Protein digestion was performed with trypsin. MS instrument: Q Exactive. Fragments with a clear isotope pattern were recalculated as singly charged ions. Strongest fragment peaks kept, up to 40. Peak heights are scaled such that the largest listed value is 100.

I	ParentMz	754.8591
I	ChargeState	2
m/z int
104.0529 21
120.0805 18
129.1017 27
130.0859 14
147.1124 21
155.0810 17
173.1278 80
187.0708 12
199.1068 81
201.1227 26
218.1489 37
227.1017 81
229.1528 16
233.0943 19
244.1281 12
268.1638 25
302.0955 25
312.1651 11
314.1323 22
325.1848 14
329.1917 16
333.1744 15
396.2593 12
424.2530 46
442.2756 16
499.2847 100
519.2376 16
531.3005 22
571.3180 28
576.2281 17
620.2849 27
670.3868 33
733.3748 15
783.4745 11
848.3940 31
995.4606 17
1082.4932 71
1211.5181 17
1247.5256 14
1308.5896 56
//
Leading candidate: SLPESFDLTADDAK - 99%
Modified residues: none; Formula: C65H101N15O26; Precursor mass error: -0.4 ppm; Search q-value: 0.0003; From protein: Small ribosomal subunit protein uS2 (RPS0, A0AAV5QVG1); Stretches of unproven order: S1-L2, P3-E4, A10-D11
Assignments:
147.1124 y1
218.1489 y2
333.1744 y3
519.2376 y5
620.2849 y6
733.3748 y7
848.3940 y8
995.4606 y9
1082.4932 y10
1308.5896 y12
201.1227 b2
129.1017 y1-H2O
130.0859 y1-NH3
173.1278 a2
302.0955 internal-ADD
314.1323 internal-PES
576.2281 internal-PESFD
120.0805 imm(F)